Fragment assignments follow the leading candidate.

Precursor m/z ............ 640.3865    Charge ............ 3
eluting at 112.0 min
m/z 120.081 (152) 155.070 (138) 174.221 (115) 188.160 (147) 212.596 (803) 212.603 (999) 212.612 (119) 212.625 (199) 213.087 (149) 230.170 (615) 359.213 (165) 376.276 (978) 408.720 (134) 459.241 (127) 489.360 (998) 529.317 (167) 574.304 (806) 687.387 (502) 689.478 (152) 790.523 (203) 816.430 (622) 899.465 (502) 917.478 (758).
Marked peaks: y1 +K[+229.1629] at 376.276; y2 +L at 489.360; y4 +SL at 689.478; y5 +T at 790.523; b1 +[+229.1629]-E at 359.213; b3 +SQ at 574.304; b4 +I at 687.387; b5 +E at 816.430; b6 +T at 917.478; b6-18 at 899.465; whole tag at 230.170
Leading candidate: [+229.1629]-ESQIETLVTSLLK[+229.1629], 99%
Modified residues: a TMT 6/10/11-plex tag on the N-terminus and a TMT 6/10/11-plex tag on K13; Formula: C80[13C]8H153N17[15N]2O27; Precursor error: -0.8 ppm; Explained intensity: 66%; Bonds covered: 9 of 12; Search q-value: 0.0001; Species: Mus musculus

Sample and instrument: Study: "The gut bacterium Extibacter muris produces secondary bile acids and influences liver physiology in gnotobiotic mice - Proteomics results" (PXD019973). The sample derives from Mus musculus. The sample: material: liver. The peptides come from proteins digested with trypsin. Instrument for these spectra: Q Exactive HF.